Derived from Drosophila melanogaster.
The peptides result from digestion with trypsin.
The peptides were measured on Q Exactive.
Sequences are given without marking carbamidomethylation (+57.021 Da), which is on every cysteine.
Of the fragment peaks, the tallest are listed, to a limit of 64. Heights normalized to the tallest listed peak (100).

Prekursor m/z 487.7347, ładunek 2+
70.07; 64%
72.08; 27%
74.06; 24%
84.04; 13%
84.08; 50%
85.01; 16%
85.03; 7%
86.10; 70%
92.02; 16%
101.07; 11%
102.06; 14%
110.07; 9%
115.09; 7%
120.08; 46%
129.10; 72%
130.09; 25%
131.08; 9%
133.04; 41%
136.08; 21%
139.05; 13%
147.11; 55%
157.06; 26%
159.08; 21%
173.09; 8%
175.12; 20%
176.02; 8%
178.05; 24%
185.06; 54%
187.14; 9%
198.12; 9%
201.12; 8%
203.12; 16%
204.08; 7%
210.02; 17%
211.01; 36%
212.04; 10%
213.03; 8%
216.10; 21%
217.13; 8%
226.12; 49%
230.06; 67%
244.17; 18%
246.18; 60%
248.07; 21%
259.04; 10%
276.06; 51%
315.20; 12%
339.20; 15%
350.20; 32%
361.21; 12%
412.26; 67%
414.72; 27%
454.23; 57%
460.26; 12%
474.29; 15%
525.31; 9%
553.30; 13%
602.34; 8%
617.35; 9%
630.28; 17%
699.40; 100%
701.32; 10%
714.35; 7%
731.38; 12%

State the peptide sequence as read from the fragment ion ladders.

Precursor m/z 487.7347 at 2+ works out to 973.455 Da neutral mass.

y series, C-terminal end first, starting from the mass of water plus a proton (19.018):
y1 147.11: +128.09 = K
y2 246.18: +99.07 = V
y3 361.21: +115.03 = D
y4 474.29: +113.08 = L/I
y5 602.34: +128.05 = Q
y6 699.40: +97.06 = P
Interval from the last y ion to the full peptide (MH+): 275.06 = a gap, perhaps C(+57.02) + D

These singly charged ions give only part of the sequence: [275.06 Da]PQLDVK. L stands for leucine or isoleucine, which have the same mass.

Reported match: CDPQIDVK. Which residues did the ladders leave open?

Gap 275.06 -> C[Carbamidomethyl]D (275.058)
Calculated mass 973.454 Da; observed 973.455 Da.

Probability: 99%
Annotated peaks: y1 = 147.11 | y2 = 246.18 | y3 = 361.21 | y4 = 474.29 | y5 = 602.34 | y6 = 699.40 | y6++ = 350.20 | b2 = 276.06 | y1-H2O = 129.10 | y1-NH3 = 130.09 | a1 = 133.04 | a2 = 248.07 | int PQI = 339.20 | int DPQI = 454.23 | int PQIDV = 553.30 | immonium P = 70.07 | immonium V = 72.08 | immonium Q-NH3 = 84.04 | immonium K-NH3 = 84.08 | immonium L/I = 86.10 | immonium Q = 101.07